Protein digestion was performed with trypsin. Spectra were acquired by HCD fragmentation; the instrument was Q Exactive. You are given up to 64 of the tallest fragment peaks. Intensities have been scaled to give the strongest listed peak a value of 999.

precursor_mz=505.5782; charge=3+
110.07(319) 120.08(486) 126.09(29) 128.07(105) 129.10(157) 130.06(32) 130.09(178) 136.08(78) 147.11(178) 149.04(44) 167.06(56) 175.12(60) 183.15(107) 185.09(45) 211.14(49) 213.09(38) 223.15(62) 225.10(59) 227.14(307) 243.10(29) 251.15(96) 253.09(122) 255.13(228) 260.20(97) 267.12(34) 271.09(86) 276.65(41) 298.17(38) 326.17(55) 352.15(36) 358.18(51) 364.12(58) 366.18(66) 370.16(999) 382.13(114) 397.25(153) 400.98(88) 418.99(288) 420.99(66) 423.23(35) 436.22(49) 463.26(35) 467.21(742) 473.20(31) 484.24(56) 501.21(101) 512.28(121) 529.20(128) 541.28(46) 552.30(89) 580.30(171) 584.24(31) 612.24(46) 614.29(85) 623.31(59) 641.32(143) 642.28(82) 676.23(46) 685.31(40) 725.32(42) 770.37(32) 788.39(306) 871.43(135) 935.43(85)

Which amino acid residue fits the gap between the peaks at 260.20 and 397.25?
With a residue mass of 137.06, histidine (H) matches the gap of 137.05.

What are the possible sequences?
[+26.0157]-VEDPLM[+15.9949]FEDHIK, probability 90%

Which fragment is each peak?
147.11,y1+ +K
260.20,y2+ +I
397.25,y3+ +H
512.28,y4+ +D
641.32,y5+ +E
788.39,y6+ +F
935.43,y7+ +M[+15.9949]
126.09,b1+ +[+26.0157]-V
255.13,b2+ +E
370.16,b3+ +D
467.21,b4+ +P
580.30,b5+ +L
129.10,y1-H2O+
130.09,y1-NH3+
623.31,y5-H2O+
770.37,y6-H2O+
871.43,y7-CH4SO+
352.15,b3-H2O+
227.14,a2+
552.30,a5+
484.24,precursor-CH4SO+++
183.15,int PL-CO
185.09,int DP-CO
211.14,int PL
213.09,int DP
223.15,int HI-CO
225.10,int DH-CO
251.15,int HI
253.09,int DH
326.17,int DPL
358.18,int PLM[+15.9949]
364.12,int EDH-H2O
366.18,int DHI
382.13,int EDH
473.20,int DPLM[+15.9949]
529.20,int FEDH
110.07,imm(H)
120.08,imm(F)

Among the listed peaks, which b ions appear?
b1, b2, b3, b4 and b5.